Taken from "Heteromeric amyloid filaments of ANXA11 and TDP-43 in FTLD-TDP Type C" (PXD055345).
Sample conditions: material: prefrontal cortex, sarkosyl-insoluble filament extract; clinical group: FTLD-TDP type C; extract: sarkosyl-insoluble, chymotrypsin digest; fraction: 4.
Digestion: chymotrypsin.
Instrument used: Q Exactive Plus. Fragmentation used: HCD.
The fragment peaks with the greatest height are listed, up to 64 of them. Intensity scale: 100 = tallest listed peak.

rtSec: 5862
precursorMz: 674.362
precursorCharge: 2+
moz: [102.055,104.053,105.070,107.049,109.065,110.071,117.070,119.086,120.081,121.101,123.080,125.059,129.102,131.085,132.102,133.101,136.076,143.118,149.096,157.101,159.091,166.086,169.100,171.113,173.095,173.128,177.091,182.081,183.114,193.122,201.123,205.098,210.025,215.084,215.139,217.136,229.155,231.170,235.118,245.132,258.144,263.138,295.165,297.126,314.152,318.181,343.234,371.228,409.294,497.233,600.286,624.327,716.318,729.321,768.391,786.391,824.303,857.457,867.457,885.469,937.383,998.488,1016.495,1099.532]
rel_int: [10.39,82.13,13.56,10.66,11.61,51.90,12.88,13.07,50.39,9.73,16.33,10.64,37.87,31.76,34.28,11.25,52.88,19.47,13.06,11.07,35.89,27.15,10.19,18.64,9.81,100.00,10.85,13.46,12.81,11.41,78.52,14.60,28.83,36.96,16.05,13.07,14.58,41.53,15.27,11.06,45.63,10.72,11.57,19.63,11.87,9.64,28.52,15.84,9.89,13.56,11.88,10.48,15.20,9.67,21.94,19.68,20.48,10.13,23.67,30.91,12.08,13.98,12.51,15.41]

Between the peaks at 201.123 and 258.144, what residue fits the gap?
The gap amounts to 57.021; the matching residue is glycine (G) at residue mass 57.021.

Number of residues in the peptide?
A total of 14 residues.

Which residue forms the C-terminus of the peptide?
L/I = leucine or isoleucine.

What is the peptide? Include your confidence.
SLGIETAGGVMTVL, probability 99%

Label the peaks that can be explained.
y1 (132.102), y2 (231.170), b2 (201.123), b3 (258.144), b4 (371.228), b9 (786.391), b10 (885.469), b11 (1016.495), b2-H2O (183.114), b9-H2O (768.391), b10-H2O (867.457), b11-H2O (998.488), b12-H2O (1099.532), a2 (173.128), a4 (343.234), immonium E (102.055), immonium M (104.053)

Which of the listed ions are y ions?
y1 and y2.

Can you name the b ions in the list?
b2, b3, b4, b9, b10 and b11.